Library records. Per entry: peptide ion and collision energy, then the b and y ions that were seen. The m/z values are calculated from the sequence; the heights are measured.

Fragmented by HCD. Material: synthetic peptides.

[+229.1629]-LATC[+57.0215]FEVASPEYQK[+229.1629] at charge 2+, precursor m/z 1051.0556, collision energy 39
(343.254, 779) = b1
(376.276, 829) = y1
(414.291, 659) = b2
(504.334, 380) = y2
(515.339, 290) = b3
(667.398, 490) = y3
(675.370, 440) = b4
(822.438, 250) = b5
(893.493, 779) = y5
(951.481, 789) = b6
(980.525, 400) = y6
(1050.549, 799) = b7
(1051.562, 999) = y7
(1121.586, 260) = b8
(1150.631, 90) = y8
(1208.618, 130) = b9
(1279.673, 60) = y9

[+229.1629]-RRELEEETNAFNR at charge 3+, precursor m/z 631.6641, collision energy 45
(175.119, 999) = y1
(193.639, 30) = b1^2
(271.690, 160) = b2^2
(289.162, 140) = y2
(336.211, 80) = b3^2
(386.271, 90) = b1
(436.230, 100) = y3
(457.274, 130) = b5^2
(507.267, 150) = y4
(521.796, 160) = b6^2
(586.317, 140) = b7^2
(621.310, 160) = y5
(636.841, 100) = b8^2
(693.862, 420) = b9^2
(722.358, 200) = y6
(980.443, 160) = y8
(1109.486, 60) = y9
(1222.570, 40) = y10
(1351.612, 60) = y11

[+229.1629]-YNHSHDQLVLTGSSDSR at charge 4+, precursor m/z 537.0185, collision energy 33
(175.119, 80) = y1
(262.151, 310) = y2
(355.159, 30) = y7^2
(371.175, 130) = b7^3
(377.178, 40) = y3
(408.870, 50) = b8^3
(434.717, 30) = b5^2
(464.210, 90) = y4
(492.230, 170) = b6^2
(501.246, 20) = y14^3
(507.276, 50) = b2
(513.270, 30) = b11^3
(551.242, 140) = y5
(556.260, 929) = b7^2
(608.263, 410) = y6
(612.802, 999) = b8^2
(644.335, 70) = b3
(662.336, 509) = b9^2
(709.311, 370) = y7
(718.878, 70) = b10^2
(731.367, 50) = b4
(822.395, 160) = y8
(983.453, 20) = b6

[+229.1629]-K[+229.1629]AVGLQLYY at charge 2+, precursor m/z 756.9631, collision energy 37
(182.081, 20) = y1
(345.145, 50) = y2
(407.781, 140) = b4^2
(464.323, 230) = b5^2
(528.352, 999) = b6^2
(584.895, 240) = b7^2
(587.428, 60) = b1
(658.465, 50) = b2
(666.426, 30) = b8^2
(814.555, 100) = b4
(927.639, 130) = b5
(1055.698, 150) = b6
(1168.782, 30) = b7